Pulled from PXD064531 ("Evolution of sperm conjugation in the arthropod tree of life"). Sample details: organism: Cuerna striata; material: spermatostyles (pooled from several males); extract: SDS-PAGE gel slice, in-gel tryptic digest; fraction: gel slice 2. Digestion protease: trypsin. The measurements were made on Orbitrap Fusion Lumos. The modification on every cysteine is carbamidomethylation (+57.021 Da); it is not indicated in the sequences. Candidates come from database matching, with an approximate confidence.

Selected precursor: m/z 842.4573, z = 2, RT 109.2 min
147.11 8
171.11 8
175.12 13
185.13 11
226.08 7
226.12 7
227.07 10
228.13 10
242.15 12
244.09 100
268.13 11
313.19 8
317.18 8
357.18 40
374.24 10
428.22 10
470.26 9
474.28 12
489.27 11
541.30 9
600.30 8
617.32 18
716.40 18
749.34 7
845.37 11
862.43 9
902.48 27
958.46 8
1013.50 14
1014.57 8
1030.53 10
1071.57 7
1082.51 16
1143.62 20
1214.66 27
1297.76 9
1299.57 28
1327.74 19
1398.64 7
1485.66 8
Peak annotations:
147.11	y1
185.13	internal LA
226.08	b2-H2O
227.07	b2-NH3
228.13	internal VQ
242.15	internal QI
244.09	b2
313.19	internal ALQ
357.18	b3
374.24	y3
470.26	b4
489.27	y4
541.30	b5
600.30	y5-NH3
617.32	y5
716.40	y6
902.48	y7
1013.50	y8-NH3
1030.53	y8
1143.62	y9
1214.66	y10
1327.74	y11
Plausible peptides:
1. DQILALQWVQDNIK	high, 99%
Mods: none
Elemental formula: C76H122N20O23
Error: +0.5 ppm
Share of listed intensity explained: 68%
Cleavages seen: 11 of 13
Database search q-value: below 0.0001
Source protein: Carboxylic ester hydrolase (g.20820, A0A1B6G3W4)
Location: 141-154